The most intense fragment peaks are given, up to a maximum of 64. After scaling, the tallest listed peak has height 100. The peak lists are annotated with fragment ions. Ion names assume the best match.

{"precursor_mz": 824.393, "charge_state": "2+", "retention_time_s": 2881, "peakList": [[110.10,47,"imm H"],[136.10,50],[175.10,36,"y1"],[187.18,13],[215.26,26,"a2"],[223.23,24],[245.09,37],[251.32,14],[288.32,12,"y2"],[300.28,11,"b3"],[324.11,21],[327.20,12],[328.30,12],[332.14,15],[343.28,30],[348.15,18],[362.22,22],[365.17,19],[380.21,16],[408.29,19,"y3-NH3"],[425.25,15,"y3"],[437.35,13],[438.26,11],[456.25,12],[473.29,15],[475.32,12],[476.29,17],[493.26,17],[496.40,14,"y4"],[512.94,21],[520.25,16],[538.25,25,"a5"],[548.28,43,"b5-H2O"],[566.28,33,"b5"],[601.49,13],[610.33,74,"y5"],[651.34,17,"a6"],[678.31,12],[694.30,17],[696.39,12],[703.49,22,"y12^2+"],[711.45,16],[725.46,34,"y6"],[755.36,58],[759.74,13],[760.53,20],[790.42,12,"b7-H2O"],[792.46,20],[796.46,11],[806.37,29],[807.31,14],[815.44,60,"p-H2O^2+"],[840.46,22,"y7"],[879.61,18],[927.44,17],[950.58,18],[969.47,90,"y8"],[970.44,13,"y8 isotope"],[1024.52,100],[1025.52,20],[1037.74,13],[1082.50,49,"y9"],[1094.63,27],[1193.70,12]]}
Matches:
* ELGEHIEDDNAHIR: 99%
Modified residues: none
Calculated mass: 1646.7649 Da
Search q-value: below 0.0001
Organism: Salmonella phage
Residues whose order the peaks leave open: E1-L2, E4-H5

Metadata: Source organism: Salmonella phage SPN3US. Sample conditions: material: cells; medium: M9CA medium with glucose. The proteins had been digested by trypsin. Analysis was carried out on Orbitrap Fusion Lumos. MS2 resolution: low (0.5 m/z tolerance).